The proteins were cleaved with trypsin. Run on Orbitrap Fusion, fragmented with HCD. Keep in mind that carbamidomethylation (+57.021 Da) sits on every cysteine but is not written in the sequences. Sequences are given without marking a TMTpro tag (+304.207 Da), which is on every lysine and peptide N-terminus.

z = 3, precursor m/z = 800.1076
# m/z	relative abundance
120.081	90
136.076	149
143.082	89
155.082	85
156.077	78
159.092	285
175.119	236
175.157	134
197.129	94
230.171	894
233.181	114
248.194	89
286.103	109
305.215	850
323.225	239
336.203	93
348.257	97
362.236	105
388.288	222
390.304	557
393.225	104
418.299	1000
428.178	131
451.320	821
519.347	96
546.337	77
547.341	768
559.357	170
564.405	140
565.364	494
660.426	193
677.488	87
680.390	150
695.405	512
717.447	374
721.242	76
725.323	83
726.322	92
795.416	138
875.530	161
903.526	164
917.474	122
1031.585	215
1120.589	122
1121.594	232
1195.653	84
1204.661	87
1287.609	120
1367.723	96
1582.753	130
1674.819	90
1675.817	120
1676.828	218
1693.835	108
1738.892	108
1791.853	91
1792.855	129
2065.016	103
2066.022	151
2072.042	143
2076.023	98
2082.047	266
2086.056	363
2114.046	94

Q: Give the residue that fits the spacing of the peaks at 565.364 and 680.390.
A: The separation is 115.026, consistent with aspartate (D) at residue mass 115.027.

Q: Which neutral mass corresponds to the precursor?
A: The neutral mass is 2397.301 Da, from (m/z − 1.00728) × 3.

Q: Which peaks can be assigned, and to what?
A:
* 451.320 = y1
* 565.364 = y2
* 680.390 = y3
* 795.416 = y4
* 1204.661 = y8
* 1367.723 = y9
* 1738.892 = y12
* 418.299 = b1
* 547.341 = b2
* 660.426 = b3
* 717.447 = b4
* 903.526 = b5
* 1031.585 = b6
* 917.474 = b13²⁺
* 390.304 = a1
* 519.347 = a2
* 875.530 = a5
* 155.082 = internal-GP
* 197.129 = internal-PV
* 136.076 = Y immonium
* 159.092 = W immonium
* 305.215 = cleaved tag

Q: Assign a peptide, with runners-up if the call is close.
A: IELGWQYGPVRDDNK
Reliability: almost certain, 99%

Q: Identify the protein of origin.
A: Ryanodine receptor 2 (Ryr2, B0LPN4), residues 891 to 905.

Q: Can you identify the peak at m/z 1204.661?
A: The ion at m/z 1204.661 is y8, corresponding to the last 8 residues (GPVRDDNK), charge 1+.

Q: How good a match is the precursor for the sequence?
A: The calculated value is m/z 800.1052, and the resulting error is +3.0 ppm.